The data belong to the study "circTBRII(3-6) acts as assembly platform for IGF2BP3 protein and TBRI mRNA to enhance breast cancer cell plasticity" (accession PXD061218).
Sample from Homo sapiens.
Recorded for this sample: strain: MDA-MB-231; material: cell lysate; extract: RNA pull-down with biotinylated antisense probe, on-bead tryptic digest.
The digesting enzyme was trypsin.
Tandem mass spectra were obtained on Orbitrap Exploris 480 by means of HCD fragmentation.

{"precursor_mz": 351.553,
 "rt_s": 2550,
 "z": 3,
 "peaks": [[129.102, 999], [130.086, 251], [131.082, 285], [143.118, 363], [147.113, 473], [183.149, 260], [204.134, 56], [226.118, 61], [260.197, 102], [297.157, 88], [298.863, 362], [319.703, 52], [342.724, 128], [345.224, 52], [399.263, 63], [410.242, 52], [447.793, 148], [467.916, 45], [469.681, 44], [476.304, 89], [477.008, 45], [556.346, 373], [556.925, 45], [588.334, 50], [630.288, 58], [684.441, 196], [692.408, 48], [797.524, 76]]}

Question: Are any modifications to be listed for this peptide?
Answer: No modification to report.

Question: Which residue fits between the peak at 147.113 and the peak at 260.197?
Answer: Peak-to-peak difference 113.084; matches leucine or isoleucine (L/I), residue mass 113.084.

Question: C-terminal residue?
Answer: K, lysine.

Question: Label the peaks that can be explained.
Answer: {"y1-H2O": 129.102, "y1-NH3": 130.086, "a2": 131.082, "y1": 147.113, "int. PQ": 226.118, "y2": 260.197, "int. PQA": 297.157, "y8^3": 298.863, "y6^2": 342.724, "y7^2": 399.263, "int. PQAI": 410.242, "y8^2": 447.793, "y9^2": 476.304, "y5": 556.346, "y6": 684.441, "y7": 797.524}

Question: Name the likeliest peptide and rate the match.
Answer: TGPIKPQAIK, almost certain